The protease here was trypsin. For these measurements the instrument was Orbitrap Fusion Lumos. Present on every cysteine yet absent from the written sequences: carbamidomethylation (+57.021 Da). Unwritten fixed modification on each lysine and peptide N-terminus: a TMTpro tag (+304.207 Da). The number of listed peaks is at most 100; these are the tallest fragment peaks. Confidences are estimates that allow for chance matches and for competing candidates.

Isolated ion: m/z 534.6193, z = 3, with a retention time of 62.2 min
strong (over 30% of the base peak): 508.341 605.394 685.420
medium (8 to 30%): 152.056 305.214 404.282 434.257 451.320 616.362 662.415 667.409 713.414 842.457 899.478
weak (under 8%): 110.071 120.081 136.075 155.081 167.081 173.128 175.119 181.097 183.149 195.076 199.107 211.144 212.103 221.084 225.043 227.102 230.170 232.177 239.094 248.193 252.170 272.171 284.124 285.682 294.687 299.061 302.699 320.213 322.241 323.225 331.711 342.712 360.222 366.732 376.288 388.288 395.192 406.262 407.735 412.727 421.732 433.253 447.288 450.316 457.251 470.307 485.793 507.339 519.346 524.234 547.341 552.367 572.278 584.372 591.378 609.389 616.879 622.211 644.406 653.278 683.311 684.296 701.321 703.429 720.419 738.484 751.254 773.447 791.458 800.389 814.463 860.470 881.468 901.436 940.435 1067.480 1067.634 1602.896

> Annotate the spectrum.
* 451.32 = y1 +K
* 508.34 = y2 +G
* 605.39 = y3 +P
* 662.42 = y4 +G
* 331.71 = y4^2
* 791.46 = y5 +E
* 434.26 = b1 +E
* 547.34 = b2 +L
* 940.44 = b5 +S[+79.9663]PE
* 294.69 = y3-NH3^2
* 644.41 = y4-H2O
* 773.45 = y5-H2O
* 616.36 = b3-H3PO4
* 713.41 = b4-H3PO4
* 842.46 = b5-H3PO4
* 899.48 = b6-H3PO4
* 406.26 = a1
* 519.35 = a2
* 155.08 = GP internal
* 199.11 = PE-CO internal
* 212.10 = GPG internal
* 227.10 = PE internal
* 284.12 = PEG internal
* 305.21 = intact tag

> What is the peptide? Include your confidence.
ELS[+79.9663]PEGPGK (confidence 0.99)

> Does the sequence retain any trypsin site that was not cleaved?
Zero.

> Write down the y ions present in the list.
y1, y2, y3, y4 and y5.

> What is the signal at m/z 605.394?
The signal at m/z 605.394 corresponds to y3, namely the last 3 residues (PGK), charge 1+.

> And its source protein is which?
Protein scribble homolog (Scrib, Q80U72), residues 1216 to 1224.